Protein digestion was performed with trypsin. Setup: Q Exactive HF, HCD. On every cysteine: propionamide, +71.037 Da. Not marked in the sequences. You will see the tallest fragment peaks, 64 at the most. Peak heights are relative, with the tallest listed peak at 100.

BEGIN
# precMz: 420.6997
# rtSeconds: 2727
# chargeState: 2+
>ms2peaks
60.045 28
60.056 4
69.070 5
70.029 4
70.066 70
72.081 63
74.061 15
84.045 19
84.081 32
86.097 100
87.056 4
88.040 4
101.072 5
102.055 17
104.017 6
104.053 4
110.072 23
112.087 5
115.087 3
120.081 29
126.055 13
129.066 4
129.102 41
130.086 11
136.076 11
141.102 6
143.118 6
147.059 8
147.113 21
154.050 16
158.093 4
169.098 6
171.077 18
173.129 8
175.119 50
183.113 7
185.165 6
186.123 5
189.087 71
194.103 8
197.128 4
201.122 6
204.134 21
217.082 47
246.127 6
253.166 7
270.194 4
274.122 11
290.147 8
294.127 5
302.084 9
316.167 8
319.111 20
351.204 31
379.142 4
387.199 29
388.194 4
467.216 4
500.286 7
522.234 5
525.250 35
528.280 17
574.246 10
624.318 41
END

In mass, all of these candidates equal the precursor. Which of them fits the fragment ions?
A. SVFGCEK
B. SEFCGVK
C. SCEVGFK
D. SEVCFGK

D: SEVCFGK. The b and y ion matches total 1 for A, 3 for B, 2 for C and 6 for D.

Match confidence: very strong
Annotation:
60.045,a1
72.081,Imm-V
84.045,Imm-E-H2O
84.081,Imm-K-NH3
102.055,Imm-E
120.081,Imm-F
129.102,y1-H2O
130.086,y1-NH3
147.113,y1
186.123,y2-H2O
189.087,a2
204.134,y2
217.082,b2
351.204,y3
379.142,internal-CFG
525.250,y4
624.318,y5